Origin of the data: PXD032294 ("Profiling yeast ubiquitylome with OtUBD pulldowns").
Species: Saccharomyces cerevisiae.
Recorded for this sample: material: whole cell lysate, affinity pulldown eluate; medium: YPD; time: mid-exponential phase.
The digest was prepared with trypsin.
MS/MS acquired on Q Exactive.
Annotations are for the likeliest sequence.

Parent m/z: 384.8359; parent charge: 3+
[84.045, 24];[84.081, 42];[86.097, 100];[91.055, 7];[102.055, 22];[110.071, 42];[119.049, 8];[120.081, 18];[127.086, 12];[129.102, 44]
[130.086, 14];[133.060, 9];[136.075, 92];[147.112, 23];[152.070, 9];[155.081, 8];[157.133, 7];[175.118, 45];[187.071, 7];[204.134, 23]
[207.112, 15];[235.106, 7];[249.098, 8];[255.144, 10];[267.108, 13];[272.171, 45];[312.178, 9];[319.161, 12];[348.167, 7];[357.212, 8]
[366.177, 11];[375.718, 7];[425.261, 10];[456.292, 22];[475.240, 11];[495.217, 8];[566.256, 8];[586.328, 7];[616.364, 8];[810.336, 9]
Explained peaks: 175.118 [y1]; 312.178 [y2]; 475.240 [y3]; 810.336 [y6]; 84.045 [imm(Q-NH3)]; 110.071 [imm(H)]; 136.075 [imm(Y)]
Rank 1: VDQSC(+45.99)VYHR (0.95)
Modified residues: methylthio (MMTS) blocking on C5
Monoisotopic mass: 1151.4852 Da
Precursor error: +0.6 ppm
Backbone bonds with an ion: 4 of 8
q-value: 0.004
Observed mass: 1151.486 Da
Stretches of unproven order: V1-Q3, S4-V6